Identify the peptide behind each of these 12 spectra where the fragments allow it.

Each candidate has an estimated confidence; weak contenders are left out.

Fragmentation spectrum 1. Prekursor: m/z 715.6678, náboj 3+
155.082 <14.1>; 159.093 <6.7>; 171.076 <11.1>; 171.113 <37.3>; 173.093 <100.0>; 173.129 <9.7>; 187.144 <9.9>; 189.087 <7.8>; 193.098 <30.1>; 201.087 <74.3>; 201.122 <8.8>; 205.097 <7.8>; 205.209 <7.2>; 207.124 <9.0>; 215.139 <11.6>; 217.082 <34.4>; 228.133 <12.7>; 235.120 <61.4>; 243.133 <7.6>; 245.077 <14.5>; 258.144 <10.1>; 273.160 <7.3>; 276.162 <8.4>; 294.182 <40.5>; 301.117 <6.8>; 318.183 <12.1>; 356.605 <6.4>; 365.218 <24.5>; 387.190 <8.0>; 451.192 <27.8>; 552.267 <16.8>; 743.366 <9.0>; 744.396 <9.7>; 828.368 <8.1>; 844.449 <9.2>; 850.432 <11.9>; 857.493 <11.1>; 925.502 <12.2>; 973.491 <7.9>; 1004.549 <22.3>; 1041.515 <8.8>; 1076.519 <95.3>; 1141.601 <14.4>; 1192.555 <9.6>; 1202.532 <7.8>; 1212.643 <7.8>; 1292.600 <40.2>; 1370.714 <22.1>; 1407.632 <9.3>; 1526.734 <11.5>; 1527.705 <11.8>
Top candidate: AETDENN(+0.98)GTAHFLEHLAFK (85%)
Error: +0.2 ppm; Protein match: mitochondrial processing peptidase (BJF96_g809, A0A2J8CFV5); Organism: Verticillium dahliae
Assignments: a2 = 173.093, b2 = 201.087, y2 = 294.182, y3 = 365.218, y13++ = 743.366, y6 = 744.396, y7 = 857.493, y8 = 1004.549, y9 = 1141.601, y10 = 1212.643, y12 = 1370.714

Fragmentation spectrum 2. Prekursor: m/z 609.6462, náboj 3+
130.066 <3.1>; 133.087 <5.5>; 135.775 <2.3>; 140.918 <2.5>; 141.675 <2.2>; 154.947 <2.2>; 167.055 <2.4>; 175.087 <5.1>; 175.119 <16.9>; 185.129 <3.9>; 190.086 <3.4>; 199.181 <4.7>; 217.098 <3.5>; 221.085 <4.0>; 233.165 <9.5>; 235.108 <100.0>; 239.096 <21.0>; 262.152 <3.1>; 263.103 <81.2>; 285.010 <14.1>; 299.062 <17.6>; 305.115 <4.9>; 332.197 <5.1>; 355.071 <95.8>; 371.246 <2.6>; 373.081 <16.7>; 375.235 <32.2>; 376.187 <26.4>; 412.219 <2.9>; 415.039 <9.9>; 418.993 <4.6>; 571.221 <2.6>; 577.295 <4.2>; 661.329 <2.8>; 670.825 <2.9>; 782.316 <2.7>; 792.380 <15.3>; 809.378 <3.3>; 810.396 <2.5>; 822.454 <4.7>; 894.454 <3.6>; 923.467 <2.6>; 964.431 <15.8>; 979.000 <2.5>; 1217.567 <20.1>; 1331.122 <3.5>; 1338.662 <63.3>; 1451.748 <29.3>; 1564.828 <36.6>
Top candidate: no confident match

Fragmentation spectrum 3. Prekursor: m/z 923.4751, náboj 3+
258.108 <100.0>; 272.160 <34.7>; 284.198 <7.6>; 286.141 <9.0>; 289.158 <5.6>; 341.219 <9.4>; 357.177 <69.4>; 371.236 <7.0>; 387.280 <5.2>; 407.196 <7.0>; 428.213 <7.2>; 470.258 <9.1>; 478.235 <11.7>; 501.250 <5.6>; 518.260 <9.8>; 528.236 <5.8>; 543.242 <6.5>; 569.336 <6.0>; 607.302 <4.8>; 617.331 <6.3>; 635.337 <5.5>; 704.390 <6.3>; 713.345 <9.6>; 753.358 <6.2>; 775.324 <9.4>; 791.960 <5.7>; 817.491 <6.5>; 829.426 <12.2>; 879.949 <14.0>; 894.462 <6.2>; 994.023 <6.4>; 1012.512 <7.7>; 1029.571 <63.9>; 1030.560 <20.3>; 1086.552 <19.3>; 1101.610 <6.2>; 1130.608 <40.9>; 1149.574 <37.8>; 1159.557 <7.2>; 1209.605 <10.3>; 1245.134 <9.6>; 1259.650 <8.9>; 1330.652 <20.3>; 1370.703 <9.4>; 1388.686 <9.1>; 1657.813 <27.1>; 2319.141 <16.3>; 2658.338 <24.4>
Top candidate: SALVTYVTAGFPTAEETPDILLAMEK picked at isotope +1 (90%)
Assignments: b3 = 272.160, int. ALV = 284.198, b4 = 371.236, y3 = 407.196, y4 = 478.235, b6-H2O = 617.331, b6 = 635.337, y6 = 704.390, y7 = 817.491, y15++ = 829.426, y9 = 1029.571, y10 = 1130.608, y11 = 1259.650, y12-H2O = 1370.703, y12 = 1388.686, y15 = 1657.813

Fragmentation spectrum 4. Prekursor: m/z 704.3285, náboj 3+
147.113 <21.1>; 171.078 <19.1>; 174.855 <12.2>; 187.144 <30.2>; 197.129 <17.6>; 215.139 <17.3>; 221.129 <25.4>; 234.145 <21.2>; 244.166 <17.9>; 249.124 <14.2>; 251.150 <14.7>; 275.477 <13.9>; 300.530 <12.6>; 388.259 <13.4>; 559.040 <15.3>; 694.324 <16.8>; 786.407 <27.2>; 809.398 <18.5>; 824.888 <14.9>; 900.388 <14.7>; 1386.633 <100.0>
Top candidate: LTFTC(+57.02)TPC(+57.02)NTQSTHNISK picked at isotope +1 (90%)
Assignments: y1 = 147.113, a2 = 187.144, b2-H2O = 197.129, b2 = 215.139, int. TF-CO = 221.129, y2 = 234.145, int. TF = 249.124, y7 = 786.407, y12 = 1386.633

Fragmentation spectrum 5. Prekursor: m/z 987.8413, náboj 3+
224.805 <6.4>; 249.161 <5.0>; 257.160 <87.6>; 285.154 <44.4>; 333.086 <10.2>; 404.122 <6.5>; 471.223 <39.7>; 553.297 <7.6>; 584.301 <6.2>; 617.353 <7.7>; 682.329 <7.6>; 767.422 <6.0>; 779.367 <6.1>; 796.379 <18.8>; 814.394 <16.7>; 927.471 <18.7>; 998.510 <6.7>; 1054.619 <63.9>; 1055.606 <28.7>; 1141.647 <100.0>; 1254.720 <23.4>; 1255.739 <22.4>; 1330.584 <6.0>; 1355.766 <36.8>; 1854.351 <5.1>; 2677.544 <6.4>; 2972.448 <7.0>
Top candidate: (+57.02)-NIGEITELAGC(+57.02)DYLTISPNLLDELLK (40%)
Assignments: a2 = 257.160, b2 = 285.154, int. GC(+57.02)D = 333.086, int. AGC(+57.02)D = 404.122, b4 = 471.223, int. PNLLD = 553.297, b5 = 584.301, y5 = 617.353, b7-H2O = 796.379, b7 = 814.394, b8 = 927.471, b9 = 998.510, y9 = 1054.619, y10 = 1141.647, y11 = 1254.720, b12 = 1330.584, y12 = 1355.766

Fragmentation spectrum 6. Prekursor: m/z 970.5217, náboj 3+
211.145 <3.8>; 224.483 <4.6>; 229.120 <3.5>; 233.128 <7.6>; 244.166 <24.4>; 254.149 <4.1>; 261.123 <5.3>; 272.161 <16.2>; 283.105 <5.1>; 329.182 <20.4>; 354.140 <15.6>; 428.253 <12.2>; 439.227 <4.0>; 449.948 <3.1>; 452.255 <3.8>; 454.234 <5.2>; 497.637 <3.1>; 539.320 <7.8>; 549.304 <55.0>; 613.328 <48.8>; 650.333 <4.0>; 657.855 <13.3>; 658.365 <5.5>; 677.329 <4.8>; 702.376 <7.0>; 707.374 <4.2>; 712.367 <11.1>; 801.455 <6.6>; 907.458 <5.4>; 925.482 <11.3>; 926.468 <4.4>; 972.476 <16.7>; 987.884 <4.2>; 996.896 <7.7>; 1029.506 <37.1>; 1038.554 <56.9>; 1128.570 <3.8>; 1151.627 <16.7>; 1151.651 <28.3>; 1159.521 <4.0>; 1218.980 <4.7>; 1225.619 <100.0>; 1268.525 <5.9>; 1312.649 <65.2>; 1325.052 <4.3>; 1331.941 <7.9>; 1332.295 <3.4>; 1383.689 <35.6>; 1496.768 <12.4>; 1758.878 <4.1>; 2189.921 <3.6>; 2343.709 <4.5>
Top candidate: (+57.02)-TLGVNAPGSALLYVIASPVGPYYPTGFK (70%)
Assignments: int. PY-CO = 233.128, a2 = 244.166, b2-H2O = 254.149, int. PY = 261.123, b2 = 272.161, b3 = 329.182, b4 = 428.253, y4 = 452.255, int. PGSALL = 539.320, y5 = 549.304, b6 = 613.328, int. PVGPYY = 677.329, y6 = 712.367, b10-H2O = 907.458, b10 = 925.482, y8 = 972.476, y9 = 1029.506, b11 = 1038.554, y10 = 1128.570, b12 = 1151.651, y11 = 1225.619, y12 = 1312.649, y13 = 1383.689, y14 = 1496.768, y16 = 1758.878

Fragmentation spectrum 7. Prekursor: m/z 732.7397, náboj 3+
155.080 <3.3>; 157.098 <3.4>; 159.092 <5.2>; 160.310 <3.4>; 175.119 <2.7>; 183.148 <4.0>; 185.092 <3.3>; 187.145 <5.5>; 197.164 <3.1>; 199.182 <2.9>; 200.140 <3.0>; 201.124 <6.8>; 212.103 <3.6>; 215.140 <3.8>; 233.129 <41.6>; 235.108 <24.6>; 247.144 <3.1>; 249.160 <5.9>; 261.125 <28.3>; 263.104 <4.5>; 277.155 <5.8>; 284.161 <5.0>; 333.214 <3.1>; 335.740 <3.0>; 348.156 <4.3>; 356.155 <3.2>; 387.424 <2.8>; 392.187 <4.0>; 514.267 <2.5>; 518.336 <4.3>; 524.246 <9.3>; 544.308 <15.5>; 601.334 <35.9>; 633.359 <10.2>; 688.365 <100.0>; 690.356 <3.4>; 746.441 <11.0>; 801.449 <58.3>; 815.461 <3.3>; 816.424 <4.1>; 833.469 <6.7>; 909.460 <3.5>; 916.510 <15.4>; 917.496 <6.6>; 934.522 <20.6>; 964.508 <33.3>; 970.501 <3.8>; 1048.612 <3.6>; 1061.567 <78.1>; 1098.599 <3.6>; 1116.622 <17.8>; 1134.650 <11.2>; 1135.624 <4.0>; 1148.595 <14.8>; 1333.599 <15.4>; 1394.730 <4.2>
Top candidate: KLYLDLSTLSPYISGPNSVK picked at isotope +1 (99%)
Assignments: int. GP = 155.080, int. SP-CO = 157.098, int. SP = 185.092, int. TL-CO = 187.145, int. LS = 201.124, int. PN = 212.103, int. TL = 215.140, int. PY-CO = 233.129, int. LY-CO = 249.160, int. PY = 261.125, int. LY = 277.155, y3 = 333.214, int. SPY = 348.156, int. SGPN = 356.155, b4 = 518.336, y5 = 544.308, y6 = 601.334, b5 = 633.359, y7 = 688.365, b6 = 746.441, y8 = 801.449, b7-H2O = 815.461, b7 = 833.469, b8-H2O = 916.510, b8-NH3 = 917.496, b8 = 934.522, y9 = 964.508, y10 = 1061.567, b10-H2O = 1116.622, b10 = 1134.650, y11 = 1148.595, b12 = 1394.730

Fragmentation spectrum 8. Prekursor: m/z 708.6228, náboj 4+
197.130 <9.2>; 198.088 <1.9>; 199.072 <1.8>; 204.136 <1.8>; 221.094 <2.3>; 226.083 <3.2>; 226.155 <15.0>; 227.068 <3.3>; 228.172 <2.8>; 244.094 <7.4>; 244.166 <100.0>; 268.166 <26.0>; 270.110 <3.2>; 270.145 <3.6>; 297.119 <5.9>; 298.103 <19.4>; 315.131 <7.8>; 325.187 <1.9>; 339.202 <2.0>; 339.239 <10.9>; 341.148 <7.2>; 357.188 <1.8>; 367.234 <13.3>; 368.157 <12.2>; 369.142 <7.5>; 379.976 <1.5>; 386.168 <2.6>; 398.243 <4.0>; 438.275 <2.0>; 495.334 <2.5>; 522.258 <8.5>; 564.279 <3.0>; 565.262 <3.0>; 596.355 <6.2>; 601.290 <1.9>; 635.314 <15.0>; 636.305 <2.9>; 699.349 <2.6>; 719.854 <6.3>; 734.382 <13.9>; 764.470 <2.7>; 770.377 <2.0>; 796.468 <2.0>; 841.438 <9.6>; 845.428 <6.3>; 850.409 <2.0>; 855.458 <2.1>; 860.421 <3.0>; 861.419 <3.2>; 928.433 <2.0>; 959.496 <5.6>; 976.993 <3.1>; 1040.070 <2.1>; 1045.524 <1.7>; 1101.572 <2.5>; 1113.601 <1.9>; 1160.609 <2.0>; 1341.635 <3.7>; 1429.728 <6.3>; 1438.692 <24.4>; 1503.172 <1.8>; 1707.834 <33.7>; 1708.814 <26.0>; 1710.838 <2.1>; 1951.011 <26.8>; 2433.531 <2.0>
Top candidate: QDAAPVAVKPATPPAERPAIVNDYDPK picked at isotope +1 (90%)
Assignments: int. PV = 197.130, b2-H2O = 226.083, y2-H2O = 226.155, b2-NH3 = 227.068, int. VK = 228.172, b2 = 244.094, y2 = 244.166, int. APV = 268.166, int. PAT = 270.145, b3-H2O = 297.119, b3-NH3 = 298.103, b3 = 315.131, int. AAPV = 339.202, int. AER = 357.188, int. PVAV = 367.234, b4-H2O = 368.157, b4-NH3 = 369.142, b4 = 386.168, int. KPAT = 398.243, int. PVAVK = 495.334, y4 = 522.258, b6-H2O = 564.279, b6-NH3 = 565.262, b7-H2O = 635.314, b7-NH3 = 636.305, b8-H2O = 734.382, y15++ = 841.438, y7 = 850.409, y18 = 1951.011

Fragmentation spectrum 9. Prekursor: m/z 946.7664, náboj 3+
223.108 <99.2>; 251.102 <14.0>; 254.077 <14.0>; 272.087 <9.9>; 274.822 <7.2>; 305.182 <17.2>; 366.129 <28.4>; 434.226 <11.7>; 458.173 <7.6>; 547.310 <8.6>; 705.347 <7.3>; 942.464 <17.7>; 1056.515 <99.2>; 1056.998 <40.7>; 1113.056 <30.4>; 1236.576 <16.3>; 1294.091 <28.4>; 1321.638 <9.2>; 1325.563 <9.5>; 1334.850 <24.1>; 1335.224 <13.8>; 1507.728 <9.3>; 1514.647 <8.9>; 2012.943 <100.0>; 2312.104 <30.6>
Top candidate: SYDC(+57.02)SLVESTTSWLFDRNEIEGTK picked at isotope +1 (90%)
Assignments: a2 = 223.108, b2 = 251.102, y3 = 305.182, b3 = 366.129, y4 = 434.226, y5 = 547.310, y16++ = 942.464, y18++ = 1056.515, y19++ = 1113.056, y21++ = 1236.576, y22++ = 1294.091, y12 = 1507.728, y17 = 2012.943, y20 = 2312.104

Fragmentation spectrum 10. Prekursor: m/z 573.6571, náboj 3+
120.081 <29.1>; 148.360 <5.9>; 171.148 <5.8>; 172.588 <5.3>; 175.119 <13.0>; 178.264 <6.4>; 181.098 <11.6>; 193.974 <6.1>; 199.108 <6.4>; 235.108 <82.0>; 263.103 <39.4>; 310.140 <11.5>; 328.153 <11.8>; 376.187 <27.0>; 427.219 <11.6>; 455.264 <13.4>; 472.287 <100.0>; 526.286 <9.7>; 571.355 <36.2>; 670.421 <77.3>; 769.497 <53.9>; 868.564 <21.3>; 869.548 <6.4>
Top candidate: DFLFPTEVVVVPTVR picked at isotope +1 (99%)
Assignments: immonium F = 120.081, y1 = 175.119, int. PT-H2O = 181.098, int. PT = 199.108, a2 = 235.108, b2 = 263.103, int. PTE-H2O = 310.140, int. PTE = 328.153, b3 = 376.187, int. PTEV = 427.219, y4-NH3 = 455.264, y4 = 472.287, int. PTEVV = 526.286, y5 = 571.355, y6 = 670.421, y7 = 769.497, y8 = 868.564

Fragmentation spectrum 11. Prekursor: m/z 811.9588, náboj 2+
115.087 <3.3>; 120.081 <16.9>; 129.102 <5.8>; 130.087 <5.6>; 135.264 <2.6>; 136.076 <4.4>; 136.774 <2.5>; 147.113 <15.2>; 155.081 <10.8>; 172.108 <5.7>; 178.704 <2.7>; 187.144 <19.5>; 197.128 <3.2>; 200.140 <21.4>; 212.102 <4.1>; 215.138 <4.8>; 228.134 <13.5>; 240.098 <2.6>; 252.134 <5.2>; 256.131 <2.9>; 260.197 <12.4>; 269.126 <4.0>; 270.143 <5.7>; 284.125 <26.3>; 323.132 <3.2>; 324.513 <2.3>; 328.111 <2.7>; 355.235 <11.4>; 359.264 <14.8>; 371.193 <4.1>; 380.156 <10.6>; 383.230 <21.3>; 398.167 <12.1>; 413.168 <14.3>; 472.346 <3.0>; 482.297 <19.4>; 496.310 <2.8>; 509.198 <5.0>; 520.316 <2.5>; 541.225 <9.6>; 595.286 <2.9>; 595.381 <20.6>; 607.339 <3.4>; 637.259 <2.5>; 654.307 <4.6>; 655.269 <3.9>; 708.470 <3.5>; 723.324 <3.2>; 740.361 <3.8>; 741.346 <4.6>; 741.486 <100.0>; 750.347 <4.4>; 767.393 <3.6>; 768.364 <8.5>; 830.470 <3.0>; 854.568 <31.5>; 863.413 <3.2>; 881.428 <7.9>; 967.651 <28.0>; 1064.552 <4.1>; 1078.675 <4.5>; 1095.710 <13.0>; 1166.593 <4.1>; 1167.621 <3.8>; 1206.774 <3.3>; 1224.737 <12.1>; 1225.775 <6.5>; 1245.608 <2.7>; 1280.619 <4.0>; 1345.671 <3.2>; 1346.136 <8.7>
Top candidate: GGPGEEQLIPTAIVIK picked at isotope +1 (99%)
Assignments: y1-H2O = 129.102, y1-NH3 = 130.087, y1 = 147.113, int. GP = 155.081, b3 = 212.102, int. PTA-H2O = 252.134, y2 = 260.197, b4 = 269.126, int. PTA = 270.143, int. PGE = 284.125, int. QLI = 355.235, y3 = 359.264, int. EQL = 371.193, b5-H2O = 380.156, int. IPTA = 383.230, b5 = 398.167, int. PGEE = 413.168, y4 = 472.346, int. PTAIV = 482.297, b6-H2O = 509.198, int. PGEEQ = 541.225, int. PTAIVI = 595.381, b7-H2O = 637.259, int. PGEEQL = 654.307, b7 = 655.269, y7 = 741.486, b8-H2O = 750.347, b8 = 768.364, y8 = 854.568, b9-H2O = 863.413, b9 = 881.428, y9 = 967.651, y10-NH3 = 1078.675, y10 = 1095.710, y11 = 1224.737

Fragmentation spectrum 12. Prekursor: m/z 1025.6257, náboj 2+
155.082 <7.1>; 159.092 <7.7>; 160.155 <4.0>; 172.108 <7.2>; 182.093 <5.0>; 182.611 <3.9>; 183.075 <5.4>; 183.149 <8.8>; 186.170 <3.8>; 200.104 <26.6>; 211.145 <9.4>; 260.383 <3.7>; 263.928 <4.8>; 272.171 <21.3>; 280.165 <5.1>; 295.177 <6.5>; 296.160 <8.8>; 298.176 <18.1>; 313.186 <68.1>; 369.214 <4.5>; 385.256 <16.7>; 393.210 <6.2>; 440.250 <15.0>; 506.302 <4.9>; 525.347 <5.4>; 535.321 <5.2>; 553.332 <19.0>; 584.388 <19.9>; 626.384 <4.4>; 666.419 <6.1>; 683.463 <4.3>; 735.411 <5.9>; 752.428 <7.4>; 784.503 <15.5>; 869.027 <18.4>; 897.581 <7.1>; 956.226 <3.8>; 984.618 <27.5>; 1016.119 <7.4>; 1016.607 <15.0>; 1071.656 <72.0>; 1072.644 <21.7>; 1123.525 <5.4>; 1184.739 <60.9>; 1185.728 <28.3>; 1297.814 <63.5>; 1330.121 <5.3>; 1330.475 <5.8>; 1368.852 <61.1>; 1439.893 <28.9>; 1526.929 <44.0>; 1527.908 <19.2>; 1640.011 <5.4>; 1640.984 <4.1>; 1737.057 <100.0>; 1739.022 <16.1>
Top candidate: QALPLSAALLSSLTVAKLPR picked at isotope +1 (99%)
Protein match: Large ribosomal subunit protein eL14 domain-containing protein (BJF96_g8771, A0A2J8E1S0); Organism: Verticillium dahliae
Assignments: a2 = 172.108, b2-H2O = 182.093, b2-NH3 = 183.075, int. LP-CO = 183.149, b2 = 200.104, int. LP = 211.145, y2 = 272.171, int. PLS-H2O = 280.165, b3-H2O = 295.177, b3-NH3 = 296.160, int. PLS = 298.176, b3 = 313.186, int. PLSA = 369.214, y3 = 385.256, b4-NH3 = 393.210, int. PLSAA = 440.250, b5-NH3 = 506.302, int. PLSAAL = 553.332, y5 = 584.388, y6-NH3 = 666.419, y6 = 683.463, b8-NH3 = 735.411, b8 = 752.428, y7 = 784.503, y17++ = 869.027, y8 = 897.581, y9 = 984.618, precursor-H2O++ = 1016.119, precursor-NH3++ = 1016.607, y10 = 1071.656, y11 = 1184.739, y12 = 1297.814, y13 = 1368.852, y14 = 1439.893, y15 = 1526.929, y16 = 1640.011, y17 = 1737.057

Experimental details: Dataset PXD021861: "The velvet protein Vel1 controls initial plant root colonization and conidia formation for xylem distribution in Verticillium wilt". The biological material was derived from Verticillium dahliae JR2. The peptides result from digestion with trypsin. The instrument used was Q Exactive HF. Fragments with a clear isotope pattern were recalculated as singly charged ions.